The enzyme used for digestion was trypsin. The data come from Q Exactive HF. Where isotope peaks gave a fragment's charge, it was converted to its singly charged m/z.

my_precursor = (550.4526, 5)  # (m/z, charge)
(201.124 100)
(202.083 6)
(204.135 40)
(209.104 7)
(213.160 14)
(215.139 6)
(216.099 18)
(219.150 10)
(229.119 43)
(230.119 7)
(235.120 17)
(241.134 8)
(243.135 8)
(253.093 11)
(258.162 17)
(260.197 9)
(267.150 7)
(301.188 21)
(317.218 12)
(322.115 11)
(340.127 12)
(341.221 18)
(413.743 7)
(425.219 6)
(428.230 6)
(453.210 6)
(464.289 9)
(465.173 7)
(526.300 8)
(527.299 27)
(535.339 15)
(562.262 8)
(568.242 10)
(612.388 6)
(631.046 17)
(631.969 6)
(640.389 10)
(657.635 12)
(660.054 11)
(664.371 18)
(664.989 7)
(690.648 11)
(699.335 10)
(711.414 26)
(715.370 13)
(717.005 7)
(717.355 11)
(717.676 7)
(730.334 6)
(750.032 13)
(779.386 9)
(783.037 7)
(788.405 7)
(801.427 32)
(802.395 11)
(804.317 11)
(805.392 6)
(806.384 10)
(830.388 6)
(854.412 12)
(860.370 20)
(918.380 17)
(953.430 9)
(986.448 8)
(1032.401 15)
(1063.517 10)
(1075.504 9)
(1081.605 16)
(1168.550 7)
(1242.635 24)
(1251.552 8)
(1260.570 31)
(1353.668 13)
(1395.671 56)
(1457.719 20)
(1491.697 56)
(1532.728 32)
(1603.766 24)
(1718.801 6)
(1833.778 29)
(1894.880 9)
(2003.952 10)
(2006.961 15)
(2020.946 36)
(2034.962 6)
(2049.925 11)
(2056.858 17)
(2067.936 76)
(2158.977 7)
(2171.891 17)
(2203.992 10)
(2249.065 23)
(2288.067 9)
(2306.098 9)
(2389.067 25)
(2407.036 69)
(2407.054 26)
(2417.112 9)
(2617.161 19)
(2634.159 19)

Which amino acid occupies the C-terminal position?
That is lysine (K).

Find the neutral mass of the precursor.
The calculation (m/z − 1.00728) × 5 returns 2747.227 Da.

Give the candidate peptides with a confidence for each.
LDLSDHPHDDAHGFQFDHEAFLGK (prob. 0.99)

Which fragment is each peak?
201.124 → a2
204.135 → y2
229.119 → b2
317.218 → y3
322.115 → internal SDH-H2O
340.127 → internal SDH
453.210 → internal LSDH
464.289 → y4
465.173 → internal PHDD
657.635 → y17^3
664.371 → y6
801.427 → y7
802.395 → y14^2
1063.517 → y9
1251.552 → y22-H2O^2
1260.570 → y22^2
1395.671 → y12
1532.728 → y13
1603.766 → y14
1718.801 → y15
2049.925 → y18-H2O
2067.936 → y18
2389.067 → y21-H2O
2407.054 → y21
2617.161 → y23-H2O

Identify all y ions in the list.
y2, y3, y4, y6, y7, y9, y12, y13, y14, y15, y17, y18, y21 and y22.